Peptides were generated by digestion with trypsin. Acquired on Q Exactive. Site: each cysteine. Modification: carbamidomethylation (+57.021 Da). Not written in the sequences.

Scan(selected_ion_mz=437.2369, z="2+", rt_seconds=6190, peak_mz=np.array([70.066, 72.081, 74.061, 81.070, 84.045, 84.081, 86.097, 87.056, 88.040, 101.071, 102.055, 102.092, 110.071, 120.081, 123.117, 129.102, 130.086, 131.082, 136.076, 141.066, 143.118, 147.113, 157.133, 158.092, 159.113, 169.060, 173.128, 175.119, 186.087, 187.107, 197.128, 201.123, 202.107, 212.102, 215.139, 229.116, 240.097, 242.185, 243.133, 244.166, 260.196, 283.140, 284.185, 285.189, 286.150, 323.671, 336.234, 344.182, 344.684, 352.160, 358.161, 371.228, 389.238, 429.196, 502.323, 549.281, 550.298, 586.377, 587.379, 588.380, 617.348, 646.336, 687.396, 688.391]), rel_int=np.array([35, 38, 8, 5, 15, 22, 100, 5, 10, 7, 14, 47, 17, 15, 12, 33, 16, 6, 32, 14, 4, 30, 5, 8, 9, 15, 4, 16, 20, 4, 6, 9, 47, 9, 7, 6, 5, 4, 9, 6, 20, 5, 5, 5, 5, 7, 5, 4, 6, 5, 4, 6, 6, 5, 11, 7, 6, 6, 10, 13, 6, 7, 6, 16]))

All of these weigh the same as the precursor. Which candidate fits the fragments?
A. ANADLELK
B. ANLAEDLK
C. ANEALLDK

A
b and y ions matched: 7 for A, 4 for B and 3 for C.

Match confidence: near certain, 99%
Fragment assignments:
  147.113 y1
  260.196 y2
  389.238 y3
  502.323 y4
  617.348 y5
  688.391 y6
  186.087 b2
  129.102 y1-H2O
  130.086 y1-NH3
  242.185 y2-H2O
  371.228 y3-H2O
  169.060 b2-NH3
  240.097 b3-NH3
  158.092 a2
  358.161 internal-DLE
  429.196 internal-ADLE
  84.045 imm E-H2O
  84.081 imm K-NH3
  86.097 imm L/I
  87.056 imm N
  88.040 imm D
  102.055 imm E